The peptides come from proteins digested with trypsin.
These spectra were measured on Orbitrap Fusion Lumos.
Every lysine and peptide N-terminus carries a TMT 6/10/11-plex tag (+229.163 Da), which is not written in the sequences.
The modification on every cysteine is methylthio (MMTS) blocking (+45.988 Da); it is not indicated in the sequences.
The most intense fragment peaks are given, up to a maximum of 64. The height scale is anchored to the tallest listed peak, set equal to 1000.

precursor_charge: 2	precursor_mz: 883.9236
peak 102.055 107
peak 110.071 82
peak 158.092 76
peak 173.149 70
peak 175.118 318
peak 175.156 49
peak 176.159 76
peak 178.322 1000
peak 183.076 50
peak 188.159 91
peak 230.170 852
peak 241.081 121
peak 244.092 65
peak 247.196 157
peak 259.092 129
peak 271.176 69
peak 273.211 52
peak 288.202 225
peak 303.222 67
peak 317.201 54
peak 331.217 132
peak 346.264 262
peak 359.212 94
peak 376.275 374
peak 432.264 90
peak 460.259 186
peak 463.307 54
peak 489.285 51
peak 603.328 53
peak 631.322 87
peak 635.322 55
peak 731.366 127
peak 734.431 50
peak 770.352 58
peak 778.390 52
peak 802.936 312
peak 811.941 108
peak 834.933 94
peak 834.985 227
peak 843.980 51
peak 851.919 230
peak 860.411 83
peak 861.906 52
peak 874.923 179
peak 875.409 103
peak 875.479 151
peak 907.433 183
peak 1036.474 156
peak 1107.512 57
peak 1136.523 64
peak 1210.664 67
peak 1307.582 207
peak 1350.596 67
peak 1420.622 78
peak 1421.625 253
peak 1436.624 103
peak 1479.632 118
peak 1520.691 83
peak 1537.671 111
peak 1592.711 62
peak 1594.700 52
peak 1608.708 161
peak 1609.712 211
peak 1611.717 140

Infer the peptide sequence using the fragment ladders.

A precursor at m/z 883.9236 with charge 2+ means a neutral mass of 1765.833 Da.

y ladder (C-terminus first), start = water + proton (19.018):
y1 175.118: +156.100 = R
y2 288.202: +113.084 = L/I
y? 731.366: +443.164 = residues not identified by this step
y? 860.411: +129.045 = possibly E
y? 1136.523: +276.112 = possibly E + F
y? 1307.582: +171.059 = possibly G + N
y? 1436.624: +129.042 = E
MH+ minus the last y ion: 330.22 = T with the terminal +229.16

In the b series, reading runs from the N-terminus and begins at a proton (1.007):
b1 331.217: +330.210 = T with the terminal +229.16
b2 460.259: +129.042 = E
b4 631.322: +171.063 = possibly G + N
b5 778.390: +147.068 = F
b6 907.433: +129.043 = E
b7 1036.474: +129.041 = possibly E
b8 1107.512: +71.038 = A
b10 1350.596: +243.084 = possibly D + Q, or E + N, or G + W
b11 1479.632: +129.036 = E
b12 1592.711: +113.079 = L/I
What is left from the last b ion to MH+ less water: 156.12 = R

So far the sequence reads TE{171.063}FE{129.041}A{243.084}ELR, with masses in place of the unread parts. L = Leu or Ile.

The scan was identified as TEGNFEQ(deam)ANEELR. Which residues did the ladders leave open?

- GN: calculated 171.064, observed 171.063
- Q(deam): calculated 129.043, observed 129.041
- NE: calculated 243.086, observed 243.084
Whole peptide: calculated 1765.832 Da, measured 1765.833.

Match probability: 0.99
Peak identities:
m/z 175.12: y1
m/z 288.20: y2
m/z 731.37: y6
m/z 860.41: y7
m/z 1136.52: y9
m/z 1307.58: y11
m/z 1436.62: y12
m/z 331.22: b1
m/z 460.26: b2
m/z 631.32: b4
m/z 778.39: b5
m/z 907.43: b6
m/z 1036.47: b7
m/z 1107.51: b8
m/z 1350.60: b10
m/z 1479.63: b11
m/z 1592.71: b12
m/z 158.09: y1-NH3
m/z 271.18: y2-NH3
m/z 303.22: a1
m/z 432.26: a2
m/z 489.29: a3
m/z 603.33: a4
m/z 874.92: prec-H2O++
m/z 875.41: prec-NH3++
m/z 102.06: imm. E
m/z 230.17: tag ion